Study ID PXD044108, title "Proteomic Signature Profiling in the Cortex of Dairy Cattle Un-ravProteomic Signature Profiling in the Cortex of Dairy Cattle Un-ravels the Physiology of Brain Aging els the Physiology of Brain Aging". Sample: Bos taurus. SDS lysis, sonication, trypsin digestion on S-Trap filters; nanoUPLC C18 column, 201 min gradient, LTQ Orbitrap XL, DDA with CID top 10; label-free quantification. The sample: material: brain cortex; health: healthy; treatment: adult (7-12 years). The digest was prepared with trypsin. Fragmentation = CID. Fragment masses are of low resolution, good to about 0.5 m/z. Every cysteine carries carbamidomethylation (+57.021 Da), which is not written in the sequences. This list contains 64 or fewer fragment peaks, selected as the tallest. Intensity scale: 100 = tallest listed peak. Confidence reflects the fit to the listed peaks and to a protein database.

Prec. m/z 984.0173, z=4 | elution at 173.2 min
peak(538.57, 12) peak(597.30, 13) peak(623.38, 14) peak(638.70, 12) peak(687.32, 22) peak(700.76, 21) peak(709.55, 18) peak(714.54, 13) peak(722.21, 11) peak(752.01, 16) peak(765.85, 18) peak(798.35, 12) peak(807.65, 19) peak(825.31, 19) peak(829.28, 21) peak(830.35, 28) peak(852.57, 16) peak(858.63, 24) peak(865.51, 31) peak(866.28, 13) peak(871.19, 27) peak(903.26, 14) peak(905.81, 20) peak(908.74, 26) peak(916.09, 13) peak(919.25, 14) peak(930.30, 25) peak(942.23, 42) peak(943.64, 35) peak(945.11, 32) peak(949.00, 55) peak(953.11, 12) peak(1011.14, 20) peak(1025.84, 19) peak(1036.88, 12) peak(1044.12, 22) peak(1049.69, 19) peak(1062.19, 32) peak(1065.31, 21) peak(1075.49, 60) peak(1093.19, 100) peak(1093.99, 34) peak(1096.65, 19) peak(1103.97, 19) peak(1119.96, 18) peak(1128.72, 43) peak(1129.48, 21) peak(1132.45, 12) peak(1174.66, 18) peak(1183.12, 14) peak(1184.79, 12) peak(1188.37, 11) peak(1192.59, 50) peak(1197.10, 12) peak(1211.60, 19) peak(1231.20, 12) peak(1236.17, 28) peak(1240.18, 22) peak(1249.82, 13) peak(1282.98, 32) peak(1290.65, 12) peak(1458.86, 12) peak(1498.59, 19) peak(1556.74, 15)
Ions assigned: none made
Possible sequences: unidentified